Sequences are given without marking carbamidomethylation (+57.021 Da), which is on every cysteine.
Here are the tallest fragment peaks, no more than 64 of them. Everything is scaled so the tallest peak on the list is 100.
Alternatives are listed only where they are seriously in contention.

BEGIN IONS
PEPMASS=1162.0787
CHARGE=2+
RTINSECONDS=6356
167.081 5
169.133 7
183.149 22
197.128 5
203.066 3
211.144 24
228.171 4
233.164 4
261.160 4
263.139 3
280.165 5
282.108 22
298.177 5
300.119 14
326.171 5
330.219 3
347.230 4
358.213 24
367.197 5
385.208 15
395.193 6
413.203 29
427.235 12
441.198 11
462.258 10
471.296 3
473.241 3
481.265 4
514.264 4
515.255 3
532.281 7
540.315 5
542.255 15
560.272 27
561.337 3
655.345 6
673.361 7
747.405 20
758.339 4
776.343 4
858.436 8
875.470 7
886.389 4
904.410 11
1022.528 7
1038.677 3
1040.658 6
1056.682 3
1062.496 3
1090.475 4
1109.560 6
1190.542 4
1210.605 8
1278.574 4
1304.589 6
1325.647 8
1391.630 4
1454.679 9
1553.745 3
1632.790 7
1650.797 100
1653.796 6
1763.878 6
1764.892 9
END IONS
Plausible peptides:
1. DSPIFLPVEDTSFQWVDSLK 0.99
Mods: none | Elemental formula: C108H159N23O34 | Theoretical neutral mass: 2322.1420 Da | Precursor neutral mass: 2322.143 Da | Order not shown by the fragments: D1-S2, W15-V16, S18-K20
Fragment assignments: y14 (1650.797); b4 (413.203); b5 (560.272); internal PIF (358.213); internal PI (211.144); b3-H2O (282.108); internal PI-CO (183.149); y6 (747.405); b5-H2O (542.255); a4 (385.208); b3 (300.119); internal PVED (441.198); y4 (462.258); y12 (1454.679); y15 iso1 (1764.892); y10 (1210.605); y7-NH3 (858.436); y11 (1325.647); y8 (1022.528); b6 (673.361); y7 (875.470); internal PV-CO (169.133); y14-H2O (1632.790); y15 (1763.878); b6-H2O (655.345); b4-H2O (395.193); y9 (1109.560); internal SPI (298.177); internal SPI-H2O (280.165); internal PV (197.128); internal PVE (326.171); y3 (347.230); internal IF (261.160); internal IF-CO (233.164); y13 (1553.745); b2 (203.066); internal PIFL (471.296)

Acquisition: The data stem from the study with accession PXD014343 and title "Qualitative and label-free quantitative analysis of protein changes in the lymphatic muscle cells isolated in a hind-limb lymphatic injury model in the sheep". The biological source of the sample is Ovis aries. In a sheep model of lymphatic injury, one of two parallel hind-limb lymphatic collecting vessels was ligated while the contralateral limb served as internal control. Lymphatic muscle cells were grown out from remodeled and control vessels, pooled by leg of origin across three sheep, and compared by label-free bottom-up proteomics to assess mitochondrial dysfunction and oxidative stress. Proteolysis: trypsin. The mass spectrometer used for acquisition was Q Exactive.